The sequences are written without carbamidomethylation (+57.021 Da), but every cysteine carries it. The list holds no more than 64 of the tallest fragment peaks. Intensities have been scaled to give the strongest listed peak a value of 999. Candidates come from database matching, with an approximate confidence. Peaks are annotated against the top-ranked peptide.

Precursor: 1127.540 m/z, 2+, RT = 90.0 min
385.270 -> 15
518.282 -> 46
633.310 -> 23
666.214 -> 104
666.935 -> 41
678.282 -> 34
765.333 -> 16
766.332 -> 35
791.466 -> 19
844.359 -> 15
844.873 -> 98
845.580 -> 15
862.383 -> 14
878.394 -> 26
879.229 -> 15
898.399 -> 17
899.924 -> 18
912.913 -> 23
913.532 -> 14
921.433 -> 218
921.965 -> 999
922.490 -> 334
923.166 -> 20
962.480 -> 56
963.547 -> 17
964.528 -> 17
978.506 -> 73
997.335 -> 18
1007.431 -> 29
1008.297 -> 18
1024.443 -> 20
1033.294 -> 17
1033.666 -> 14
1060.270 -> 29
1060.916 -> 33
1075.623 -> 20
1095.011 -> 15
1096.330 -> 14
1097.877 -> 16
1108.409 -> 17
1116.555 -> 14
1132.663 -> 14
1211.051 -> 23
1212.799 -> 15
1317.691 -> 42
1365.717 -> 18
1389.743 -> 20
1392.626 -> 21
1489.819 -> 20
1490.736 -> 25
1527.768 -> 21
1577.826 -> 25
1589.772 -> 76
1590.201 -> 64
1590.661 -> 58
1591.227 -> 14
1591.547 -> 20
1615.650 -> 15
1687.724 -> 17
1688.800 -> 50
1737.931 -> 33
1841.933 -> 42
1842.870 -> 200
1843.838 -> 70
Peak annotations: {"y5": 678.282, "y7 +LS": 878.394, "y8 +E": 1007.431, "y12": 1392.626, "y15 +PPT": 1687.724, "y15++": 844.359, "y17++ +PG": 921.433, "b15": 1489.819, "y17-NH3++": 912.913, "b12-H2O": 1116.555}
Proposed peptide: EGIIPGPPTGNTLELSCPNCK (strong)
Modifications: only the fixed ones | Formula: C95H156N26O33S2 | Calculated monoisotopic mass: 2253.0770 Da | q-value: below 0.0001 | Protein's organism: Prymnesium parvum | Residues the ladder does not order: E1-I4, P5-G6, P7-T9, G10-L13, C17-K21

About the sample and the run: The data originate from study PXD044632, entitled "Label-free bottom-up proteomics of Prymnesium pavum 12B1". The sample was prepared from Prymnesium parvum. Sample conditions: strain: 12B1; material: lyophilized cell pellet; extract: tryptic peptides (urea/SDS lysate). Proteolysis was carried out with trypsin. Setup: Orbitrap Fusion, CID.